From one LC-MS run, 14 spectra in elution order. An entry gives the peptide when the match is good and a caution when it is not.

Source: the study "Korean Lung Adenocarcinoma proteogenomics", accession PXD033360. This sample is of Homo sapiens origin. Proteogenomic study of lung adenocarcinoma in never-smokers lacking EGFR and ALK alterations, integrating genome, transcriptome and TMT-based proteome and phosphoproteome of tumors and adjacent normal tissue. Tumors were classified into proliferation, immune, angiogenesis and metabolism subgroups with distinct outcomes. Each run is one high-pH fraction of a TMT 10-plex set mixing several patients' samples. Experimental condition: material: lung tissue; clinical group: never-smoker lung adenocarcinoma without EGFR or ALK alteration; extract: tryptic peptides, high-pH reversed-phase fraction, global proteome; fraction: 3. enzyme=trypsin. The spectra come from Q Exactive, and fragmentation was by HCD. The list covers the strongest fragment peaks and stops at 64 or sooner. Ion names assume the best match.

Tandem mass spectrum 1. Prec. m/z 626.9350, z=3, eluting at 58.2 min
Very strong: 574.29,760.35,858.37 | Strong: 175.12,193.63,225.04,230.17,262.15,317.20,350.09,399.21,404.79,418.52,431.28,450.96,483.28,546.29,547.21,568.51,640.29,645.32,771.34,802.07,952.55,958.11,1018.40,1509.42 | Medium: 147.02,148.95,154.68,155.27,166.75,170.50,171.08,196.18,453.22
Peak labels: 175.12 [y1+ +R]; 262.15 [y2+ +S]; 399.21 [y3+ +H]; 771.34 [y6+ +NQ(deam)E]; 858.37 [y7+ +S]; 1018.40 [y8+ +C(cam)]; 317.20 [b1+ +(tmt)-S]; 574.29 [b3+ +PC(cam)]; 645.32 [b4+ +A]; 760.35 [b5+ +D]; 546.29 [a3+]; 230.17 [cleaved tag]
Possible identities:
1. (tmt)-SPC(cam)ADTC(cam)SNQ(deam)EHSR [low]
2. (tmt)-SPC(cam)ADTC(cam)SN(deam)QEHSR [low]

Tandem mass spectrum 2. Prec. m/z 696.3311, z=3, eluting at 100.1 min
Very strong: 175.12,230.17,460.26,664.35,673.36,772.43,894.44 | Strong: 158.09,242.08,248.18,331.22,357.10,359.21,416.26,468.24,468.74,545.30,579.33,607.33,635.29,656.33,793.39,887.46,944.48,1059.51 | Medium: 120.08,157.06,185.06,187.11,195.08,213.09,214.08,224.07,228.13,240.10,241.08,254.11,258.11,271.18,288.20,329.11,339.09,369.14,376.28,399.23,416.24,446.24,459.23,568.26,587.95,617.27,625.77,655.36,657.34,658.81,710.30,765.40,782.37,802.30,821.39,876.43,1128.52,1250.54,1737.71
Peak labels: 175.12 [y1+ +R]; 288.20 [y2+ +L]; 416.26 [y3+ +Q]; 545.30 [y4+ +E]; 673.36 [y5+ +Q]; 772.43 [y6+ +V]; 887.46 [y7+ +D]; 944.48 [y8+ +G]; 1059.51 [y9+ +D]; 359.21 [b1+ +(tmt)-E]; 460.26 [b2+ +T]; 607.33 [b3+ +F]; 664.35 [b4+ +G]; 793.39 [b5+ +E]; 158.09 [y1-NH3+]; 271.18 [y2-NH3+]; 399.23 [y3-NH3+]; 655.36 [y5-H2O+]; 656.33 [y5-NH3+]; 1128.52 [y10-H2O+]; 876.43 [b6-CH4SO+]; 1250.54 [b10-CH4SO+]; 331.22 [a1+]; 579.33 [a3+]; 765.40 [a5+]; 228.13 [int VQ]; 240.10 [int QE-H2O]; 258.11 [int QE]; 120.08 [imm. F]; 230.17 [cleaved tag]
Possible identities:
1. (tmt)-ETFGEM(ox)SDGDVQEQLR as its M+1 isotope [high]

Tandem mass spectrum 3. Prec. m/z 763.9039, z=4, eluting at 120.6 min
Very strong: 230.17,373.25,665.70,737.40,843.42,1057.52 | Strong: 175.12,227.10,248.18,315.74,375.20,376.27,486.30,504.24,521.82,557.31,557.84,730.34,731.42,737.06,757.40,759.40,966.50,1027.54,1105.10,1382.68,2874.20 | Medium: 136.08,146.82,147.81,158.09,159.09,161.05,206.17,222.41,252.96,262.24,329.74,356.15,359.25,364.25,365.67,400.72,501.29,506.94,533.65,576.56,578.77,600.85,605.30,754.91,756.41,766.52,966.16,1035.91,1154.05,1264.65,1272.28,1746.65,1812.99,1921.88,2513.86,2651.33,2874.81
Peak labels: 175.12 [y1+ +R]; 375.20 [y3+ +AE]; 504.24 [y4+ +E]; 730.34 [y6+ +PE]; 365.67 [y6++]; 843.42 [y7+ +L]; 1057.52 [y9+ +VD]; 1382.68 [y12+ +PID]; 1154.05 [y21++]; 329.74 [b2++ +(tmt)-K(tmt)A]; 373.25 [b3++ +S]; 486.30 [b5++ +PE]; 521.82 [b6++ +A]; 600.85 [b8++ +AS]; 557.31 [b12+++]; 665.70 [b15+++ +PID]; 1105.10 [b17++ +VD]; 737.06 [b17+++]; 158.09 [y1-NH3+]; 364.25 [b3-H2O++]; 759.40 [prec-NH3++++]; 227.10 [int PE]; 356.15 [int PEE]; 230.17 [cleaved tag]; 737.40 [b17+++ 13C]
Possible identities:
1. (tmt)-K(tmt)ASPEAASTPRDPIDVDLPEEAER as its M+1 isotope [very high]

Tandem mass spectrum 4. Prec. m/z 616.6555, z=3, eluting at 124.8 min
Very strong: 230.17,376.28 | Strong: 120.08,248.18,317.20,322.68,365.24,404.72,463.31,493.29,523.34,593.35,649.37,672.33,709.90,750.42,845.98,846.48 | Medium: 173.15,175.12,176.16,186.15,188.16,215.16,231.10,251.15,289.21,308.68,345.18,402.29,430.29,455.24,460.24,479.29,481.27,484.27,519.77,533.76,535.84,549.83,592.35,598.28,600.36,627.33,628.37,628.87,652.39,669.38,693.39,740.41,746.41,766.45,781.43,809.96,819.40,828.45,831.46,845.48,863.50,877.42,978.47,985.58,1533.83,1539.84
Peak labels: 376.28 [y1+ +K(tmt)]; 523.34 [y2+ +F]; 652.39 [y3+ +E]; 781.43 [y4+ +E]; 251.15 [b2++ +(tmt)-RD]; 345.18 [b4++ +MG]; 533.76 [b7++ +FTE]; 598.28 [b8++ +E]; 484.27 [b2-NH3+]; 672.33 [b4-NH3+]; 819.40 [b5-NH3+]; 460.24 [b6-H2O++]; 120.08 [imm. F]; 230.17 [cleaved tag]
Possible identities:
1. (tmt)-RDMGFTEEEFK(tmt) as its M+1 isotope [very high]

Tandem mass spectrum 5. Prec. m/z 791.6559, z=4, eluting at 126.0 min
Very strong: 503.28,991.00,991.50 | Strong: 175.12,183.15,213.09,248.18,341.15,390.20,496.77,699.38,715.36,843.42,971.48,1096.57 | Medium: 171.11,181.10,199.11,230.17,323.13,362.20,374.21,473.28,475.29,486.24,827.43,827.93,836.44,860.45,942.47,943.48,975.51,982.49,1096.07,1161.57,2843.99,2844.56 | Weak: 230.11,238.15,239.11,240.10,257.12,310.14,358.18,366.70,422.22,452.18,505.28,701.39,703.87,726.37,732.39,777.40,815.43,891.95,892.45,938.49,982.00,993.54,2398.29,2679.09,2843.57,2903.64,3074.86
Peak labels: 175.12 [y1+ +R]; 374.21 [y3+ +AQ]; 473.28 [y4+ +V]; 699.38 [y6+ +PE]; 836.44 [y7+ +H]; 496.77 [y8++ +R]; 827.43 [y14++]; 891.95 [y15++ +E]; 942.47 [y16++ +T]; 991.00 [y17++ +P]; 1096.07 [y19++ +PI]; 390.20 [b1+ +(tmt)-C(cam)]; 503.28 [b2+ +L]; 715.36 [b4+ +PD]; 843.42 [b5+ +Q]; 971.48 [b6+ +Q]; 975.51 [y8-NH3+]; 1161.57 [y10-NH3+]; 982.00 [y17-H2O++]; 982.49 [y17-NH3++]; 362.20 [a1+]; 475.29 [a2+]; 815.43 [a5+]; 943.48 [a6+]; 171.11 [int VA]; 181.10 [int PT-H2O]; 199.11 [int PT]; 213.09 [int PD]; 257.12 [int QQ]; 341.15 [int PDQ]; 230.17 [cleaved tag]; 827.93 [y14++ 13C]; 892.45 [y15++ 13C]; 991.50 [y17++ 13C]; 1096.57 [y19++ 13C]
Possible identities:
1. (tmt)-C(cam)LPDQQPIPTETFQVADRHPEVAQR as its M+2 isotope [very high]

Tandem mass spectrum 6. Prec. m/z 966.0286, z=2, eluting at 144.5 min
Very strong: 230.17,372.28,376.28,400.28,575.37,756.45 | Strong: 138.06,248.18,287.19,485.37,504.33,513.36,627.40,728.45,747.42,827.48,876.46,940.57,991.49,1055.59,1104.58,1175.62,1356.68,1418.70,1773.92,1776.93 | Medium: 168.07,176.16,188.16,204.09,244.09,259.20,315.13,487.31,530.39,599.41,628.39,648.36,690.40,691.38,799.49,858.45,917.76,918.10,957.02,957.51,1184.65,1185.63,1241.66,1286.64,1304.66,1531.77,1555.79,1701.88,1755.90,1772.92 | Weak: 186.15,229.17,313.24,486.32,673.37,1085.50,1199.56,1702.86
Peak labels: 376.28 [y1+ +K(tmt)]; 504.33 [y2+ +Q]; 575.37 [y3+ +A]; 690.40 [y4+ +D]; 747.42 [y5+ +G]; 876.46 [y6+ +E]; 991.49 [y7+ +D]; 1104.58 [y8+ +L]; 1175.62 [y9+ +A]; 1304.66 [y10+ +E]; 1418.70 [y11+ +N]; 1531.77 [y12+ +I]; 287.19 [b1+ +(tmt)-G]; 400.28 [b2+ +L]; 513.36 [b3+ +I]; 627.40 [b4+ +N]; 756.45 [b5+ +E]; 827.48 [b6+ +A]; 940.57 [b7+ +L]; 1055.59 [b8+ +D]; 1241.66 [b10+ +EG]; 1356.68 [b11+ +D]; 1555.79 [b13+ +AQ]; 486.32 [y2-H2O+]; 487.31 [y2-NH3+]; 673.37 [y4-NH3+]; 858.45 [y6-H2O+]; 1286.64 [y10-H2O+]; 259.20 [a1+]; 372.28 [a2+]; 485.37 [a3+]; 599.41 [a4+]; 728.45 [a5+]; 799.49 [a6+]; 957.02 [prec-H2O++]; 957.51 [prec-NH3++]; 244.09 [int NE]; 315.13 [int NEA]; 230.17 [cleaved tag]
Possible identities:
1. (tmt)-GLINEALDEGDAQK(tmt) [very high]

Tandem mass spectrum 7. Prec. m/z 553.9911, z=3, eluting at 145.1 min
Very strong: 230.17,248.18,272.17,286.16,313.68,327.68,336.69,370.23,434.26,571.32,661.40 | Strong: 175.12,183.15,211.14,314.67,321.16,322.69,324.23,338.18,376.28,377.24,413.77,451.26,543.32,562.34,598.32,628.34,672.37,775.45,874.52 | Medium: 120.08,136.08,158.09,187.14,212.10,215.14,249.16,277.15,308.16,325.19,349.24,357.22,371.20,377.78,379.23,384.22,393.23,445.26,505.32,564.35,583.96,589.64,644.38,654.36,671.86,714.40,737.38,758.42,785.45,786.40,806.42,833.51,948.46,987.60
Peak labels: 175.12 [y1+ +R]; 338.18 [y2+ +Y]; 451.26 [y3+ +L]; 564.35 [y4+ +L]; 661.40 [y5+ +P]; 775.45 [y6+ +N]; 874.52 [y7+ +V]; 987.60 [y8+ +L]; 377.24 [b1+ +(tmt)-F]; 434.26 [b2+ +G]; 571.32 [b3+ +H]; 286.16 [b3++]; 672.37 [b4+ +T]; 336.69 [b4++]; 785.45 [b5+ +L]; 393.23 [b5++]; 158.09 [y1-NH3+]; 321.16 [y2-NH3+]; 644.38 [y5-NH3+]; 322.69 [y5-NH3++]; 758.42 [y6-NH3+]; 277.15 [b3-H2O++]; 654.36 [b4-H2O+]; 327.68 [b4-H2O++]; 384.22 [b5-H2O++]; 349.24 [a1+]; 543.32 [a3+]; 183.15 [int PL-CO]; 187.14 [int TL-CO]; 211.14 [int PL]; 212.10 [int NP]; 215.14 [int TL]; 324.23 [int PLL]; 325.19 [int NPL]; 120.08 [imm. F]; 136.08 [imm. Y]; 230.17 [cleaved tag]
Possible identities:
1. (tmt)-FGHTLVNPLLYR as its M+1 isotope [very high]

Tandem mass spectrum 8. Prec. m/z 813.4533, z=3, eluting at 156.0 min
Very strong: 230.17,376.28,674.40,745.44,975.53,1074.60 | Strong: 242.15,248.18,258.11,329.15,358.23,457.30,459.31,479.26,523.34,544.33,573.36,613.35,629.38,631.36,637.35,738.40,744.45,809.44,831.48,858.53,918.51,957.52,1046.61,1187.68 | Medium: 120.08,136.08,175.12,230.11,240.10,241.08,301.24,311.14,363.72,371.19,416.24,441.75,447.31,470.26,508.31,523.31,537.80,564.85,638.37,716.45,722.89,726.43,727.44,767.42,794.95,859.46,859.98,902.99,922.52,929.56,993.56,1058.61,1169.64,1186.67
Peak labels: 376.28 [y1+ +K(tmt)]; 523.31 [y2+ +M(ox)]; 637.35 [y3+ +N]; 738.40 [y4+ +T]; 809.44 [y5+ +A]; 922.52 [y6+ +L]; 993.56 [y7+ +A]; 358.23 [b1+ +(tmt)-Q]; 457.30 [b2+ +V]; 544.33 [b3+ +S]; 631.36 [b4+ +S]; 744.45 [b5+ +L]; 831.48 [b6+ +S]; 918.51 [b7+ +S]; 975.53 [b8+ +G]; 1074.60 [b9+ +V]; 1187.68 [b10+ +I]; 459.31 [y2-CH4SO+]; 573.36 [y3-CH4SO+]; 674.40 [y4-CH4SO+]; 745.44 [y5-CH4SO+]; 858.53 [y6-CH4SO+]; 929.56 [y7-CH4SO+]; 1058.61 [y8-CH4SO+]; 1186.67 [y9-CH4SO+]; 613.35 [b4-H2O+]; 726.43 [b5-H2O+]; 957.52 [b8-H2O+]; 716.45 [a5+]; 1046.61 [a9+]; 230.11 [int QE-CO]; 240.10 [int QE-H2O]; 242.15 [int IQ]; 258.11 [int QE]; 311.14 [int QEA-H2O]; 329.15 [int QEA]; 371.19 [int IQE]; 470.26 [int VIQE]; 230.17 [cleaved tag]; 727.44 [b5-H2O+ 13C]
Possible identities:
1. (tmt)-QVSSLSSGVIQEALATNM(ox)K(tmt) as its M+1 isotope [very high]

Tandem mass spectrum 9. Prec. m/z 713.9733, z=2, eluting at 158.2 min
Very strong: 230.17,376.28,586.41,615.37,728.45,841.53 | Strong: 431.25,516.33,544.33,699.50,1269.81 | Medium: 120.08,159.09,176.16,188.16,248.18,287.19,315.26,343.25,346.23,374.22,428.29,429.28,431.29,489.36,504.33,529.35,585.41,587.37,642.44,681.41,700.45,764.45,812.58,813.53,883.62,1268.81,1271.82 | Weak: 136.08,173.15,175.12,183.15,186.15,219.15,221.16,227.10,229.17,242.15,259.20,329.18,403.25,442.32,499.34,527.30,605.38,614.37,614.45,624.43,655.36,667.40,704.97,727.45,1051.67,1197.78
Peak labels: 376.28 [y1+ +K(tmt)]; 489.36 [y2+ +L]; 586.41 [y3+ +P]; 699.50 [y4+ +L]; 812.58 [y5+ +L]; 883.62 [y6+ +A]; 287.19 [b1+ +(tmt)-G]; 374.22 [b2+ +S]; 431.25 [b3+ +G]; 544.33 [b4+ +L]; 615.37 [b5+ +A]; 728.45 [b6+ +L]; 841.53 [b7+ +L]; 1051.67 [b9+ +PL]; 259.20 [a1+]; 346.23 [a2+]; 403.25 [a3+]; 516.33 [a4+]; 587.37 [a5+]; 700.45 [a6+]; 704.97 [prec-H2O++]; 242.15 [int GLA]; 329.18 [int SGLA]; 230.17 [cleaved tag]
Possible identities:
1. (tmt)-GSGLALLPLK(tmt) [very high]

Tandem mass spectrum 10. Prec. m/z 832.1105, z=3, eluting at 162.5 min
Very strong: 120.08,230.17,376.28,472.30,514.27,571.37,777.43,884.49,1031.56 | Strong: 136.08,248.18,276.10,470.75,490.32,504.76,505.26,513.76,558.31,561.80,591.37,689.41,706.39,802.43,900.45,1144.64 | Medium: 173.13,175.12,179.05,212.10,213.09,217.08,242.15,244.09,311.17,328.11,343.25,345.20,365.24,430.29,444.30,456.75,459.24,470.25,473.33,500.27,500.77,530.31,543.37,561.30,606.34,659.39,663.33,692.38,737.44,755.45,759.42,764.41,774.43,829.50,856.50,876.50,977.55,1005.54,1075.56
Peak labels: 376.28 [y1+ +K(tmt)]; 490.32 [y2+ +N]; 591.37 [y3+ +T]; 706.39 [y4+ +D]; 777.43 [y5+ +A]; 876.50 [y6+ +V]; 977.55 [y7+ +T]; 343.25 [b1+ +(tmt)-L]; 472.30 [b2+ +E]; 571.37 [b3+ +V]; 755.45 [b5+ +PS]; 884.49 [b6+ +E]; 1031.56 [b7+ +F]; 1144.64 [b8+ +L]; 759.42 [y5-H2O+]; 737.44 [b5-H2O+]; 444.30 [a2+]; 543.37 [a3+]; 856.50 [a6+]; 217.08 [int SE]; 242.15 [int LQ]; 244.09 [int QD]; 120.08 [imm. F]; 230.17 [cleaved tag]
Possible identities:
1. (tmt)-LEVPSEFLQDETVADTNK(tmt) as its M+1 isotope [very high]

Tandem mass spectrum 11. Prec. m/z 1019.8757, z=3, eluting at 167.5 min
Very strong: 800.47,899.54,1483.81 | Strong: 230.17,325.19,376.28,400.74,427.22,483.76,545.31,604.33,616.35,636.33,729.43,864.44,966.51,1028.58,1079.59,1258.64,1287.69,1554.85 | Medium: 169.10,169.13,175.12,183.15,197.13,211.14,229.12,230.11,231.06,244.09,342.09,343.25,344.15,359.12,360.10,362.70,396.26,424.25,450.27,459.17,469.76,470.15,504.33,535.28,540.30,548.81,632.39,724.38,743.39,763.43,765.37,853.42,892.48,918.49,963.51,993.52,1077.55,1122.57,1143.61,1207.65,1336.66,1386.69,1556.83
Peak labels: 376.28 [y1+ +K(tmt)]; 504.33 [y2+ +Q]; 632.39 [y3+ +Q]; 763.43 [y4+ +M]; 892.48 [y5+ +E]; 993.52 [y6+ +T]; 1122.57 [y7+ +E]; 1336.66 [y9+ +DV]; 343.25 [b1+ +(tmt)-L]; 724.38 [b4+ +HED]; 362.70 [b4++]; 853.42 [b5+ +E]; 427.22 [b5++]; 966.51 [b6+ +L]; 483.76 [b6++]; 1079.59 [b7+ +L]; 540.30 [b7++]; 1207.65 [b8+ +Q]; 604.33 [b8++]; 344.15 [int DVE]; 230.17 [cleaved tag]
Possible identities:
1. (tmt)-LHEDELLQLVTQADVETEMQQK(tmt) as its M+2 isotope [very high]

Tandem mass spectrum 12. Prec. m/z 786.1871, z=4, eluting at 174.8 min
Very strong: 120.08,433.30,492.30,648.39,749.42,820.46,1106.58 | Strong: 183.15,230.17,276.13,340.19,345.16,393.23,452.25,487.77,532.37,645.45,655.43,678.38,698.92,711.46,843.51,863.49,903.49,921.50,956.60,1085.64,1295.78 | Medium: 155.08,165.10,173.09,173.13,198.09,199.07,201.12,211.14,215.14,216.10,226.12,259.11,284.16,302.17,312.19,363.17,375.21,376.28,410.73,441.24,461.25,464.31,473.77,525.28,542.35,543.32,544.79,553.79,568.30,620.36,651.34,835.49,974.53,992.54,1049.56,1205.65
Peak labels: 376.28 [y1+ +K(tmt)]; 433.30 [y2+ +G]; 532.37 [y3+ +V]; 645.45 [y4+ +I]; 393.23 [b1+ +(tmt)-Y]; 492.30 [b2+ +V]; 678.38 [b3+ +W]; 749.42 [b4+ +A]; 820.46 [b5+ +A]; 921.50 [b6+ +T]; 992.54 [b7+ +A]; 1049.56 [b8+ +G]; 1106.58 [b9+ +G]; 1205.65 [b10+ +V]; 843.51 [y6-CH4SO+]; 956.60 [y7-CH4SO+]; 1085.64 [y8-CH4SO+]; 1295.78 [y10-CH4SO+]; 903.49 [b6-H2O+]; 974.53 [b7-H2O+]; 464.31 [a2+]; 155.08 [int AT-H2O]; 173.09 [int AT]; 173.13 [int SI-CO]; 183.15 [int PI-CO]; 198.09 [int QS-H2O]; 201.12 [int SI]; 211.14 [int PI]; 215.14 [int IT]; 216.10 [int QS]; 276.13 [int FQ]; 284.16 [int SIT-H2O]; 302.17 [int SIT]; 312.19 [int ITP]; 340.19 [int PIE]; 345.16 [int FQS-H2O]; 363.17 [int FQS]; 441.24 [int TPIE]; 568.30 [int PIEID]; 120.08 [imm. F]; 230.17 [cleaved tag]
Possible identities:
1. (tmt)-YVWAATAGGVFQSITPIEIDM(ox)IVGK(tmt) as its M+1 isotope [high]
2. (tmt)-YVWAATAGGVFQSITP(ox)IEIDMIVGK(tmt) as its M+1 isotope [very low]

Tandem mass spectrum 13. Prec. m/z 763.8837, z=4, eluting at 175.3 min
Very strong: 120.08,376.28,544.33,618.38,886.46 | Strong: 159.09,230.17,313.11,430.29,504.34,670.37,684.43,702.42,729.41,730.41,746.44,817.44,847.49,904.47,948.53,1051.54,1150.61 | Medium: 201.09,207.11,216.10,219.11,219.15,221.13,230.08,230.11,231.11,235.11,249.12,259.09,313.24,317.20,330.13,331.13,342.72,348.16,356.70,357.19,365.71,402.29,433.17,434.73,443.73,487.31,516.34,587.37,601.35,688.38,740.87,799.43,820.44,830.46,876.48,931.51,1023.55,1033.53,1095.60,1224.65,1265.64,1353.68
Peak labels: 376.28 [y1+ +K(tmt)]; 504.34 [y2+ +Q]; 618.38 [y3+ +N]; 746.44 [y4+ +Q]; 847.49 [y5+ +T]; 948.53 [y6+ +T]; 1095.60 [y7+ +F]; 1224.65 [y8+ +E]; 1353.68 [y9+ +E]; 317.20 [b1+ +(tmt)-S]; 430.29 [b2+ +L]; 544.33 [b3+ +N]; 730.41 [b4+ +W]; 817.44 [b5+ +S]; 904.47 [b6+ +S]; 1051.54 [b7+ +F]; 1150.61 [b8+ +V]; 1265.64 [b9+ +D]; 487.31 [y2-NH3+]; 601.35 [y3-NH3+]; 729.41 [y4-NH3+]; 830.46 [y5-NH3+]; 931.51 [y6-NH3+]; 799.43 [b5-H2O+]; 886.46 [b6-H2O+]; 1033.53 [b7-H2O+]; 402.29 [a2+]; 516.34 [a3+]; 702.42 [a4+]; 876.48 [a6+]; 1023.55 [a7+]; 201.09 [int AE]; 207.11 [int SF-CO]; 216.10 [int NT]; 219.11 [int FA]; 221.13 [int TF-CO]; 230.08 [int DN]; 230.11 [int TQ]; 231.11 [int TF-H2O]; 235.11 [int SF]; 249.12 [int TF]; 259.09 [int EE]; 313.11 [int DNT-H2O]; 330.13 [int AEE]; 331.13 [int DNT]; 348.16 [int FAE]; 120.08 [imm. F]; 159.09 [imm. W]; 230.17 [cleaved tag]
Possible identities:
1. (tmt)-SLNWSSFVDNTFAEEFTTQNQK(tmt) as its M+1 isotope [very high]

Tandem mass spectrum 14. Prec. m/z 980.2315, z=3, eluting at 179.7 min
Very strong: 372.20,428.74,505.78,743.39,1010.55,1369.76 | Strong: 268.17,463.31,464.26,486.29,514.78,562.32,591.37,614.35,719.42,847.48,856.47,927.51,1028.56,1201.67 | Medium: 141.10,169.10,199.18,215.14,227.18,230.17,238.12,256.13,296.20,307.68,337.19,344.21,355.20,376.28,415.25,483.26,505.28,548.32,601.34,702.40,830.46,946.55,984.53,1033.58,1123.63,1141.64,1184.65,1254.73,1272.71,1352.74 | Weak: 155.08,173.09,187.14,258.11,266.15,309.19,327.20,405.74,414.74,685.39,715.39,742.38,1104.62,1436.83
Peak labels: 376.28 [y1+ +K(tmt)]; 463.31 [y2+ +S]; 591.37 [y3+ +Q]; 719.42 [y4+ +Q]; 847.48 [y5+ +Q]; 946.55 [y6+ +V]; 1033.58 [y7+ +S]; 1104.62 [y8+ +A]; 1201.67 [y9+ +P]; 601.34 [y9++]; 1272.71 [y10+ +A]; 1369.76 [y11+ +P]; 685.39 [y11++]; 344.21 [b1+ +(tmt)-N]; 415.25 [b2+ +A]; 486.29 [b3+ +A]; 614.35 [b4+ +Q]; 743.39 [b5+ +E]; 856.47 [b6+ +L]; 927.51 [b7+ +A]; 1028.56 [b8+ +T]; 1141.64 [b9+ +L]; 1254.73 [b10+ +L]; 702.40 [y4-NH3+]; 830.46 [y5-NH3+]; 1184.65 [y9-NH3+]; 1352.74 [y11-NH3+]; 1010.55 [b8-H2O+]; 1123.63 [b9-H2O+]; 1436.83 [b12-H2O+]; 715.39 [a5+]; 141.10 [int PA-CO]; 155.08 [int AT-H2O]; 169.10 [int PA]; 173.09 [int AT]; 187.14 [int TL-CO]; 199.18 [int LL-CO]; 215.14 [int TL]; 227.18 [int LL]; 238.12 [int PAS-H2O]; 256.13 [int PAS]; 258.11 [int QE]; 266.15 [int PAP]; 337.19 [int PAPA]; 355.20 [int PASV]; 483.26 [int PASVQ]; 230.17 [cleaved tag]
Possible identities:
1. (tmt)-NAAQELATLLLSLPAPASVQQQSK(tmt) as its M+2 isotope [very high]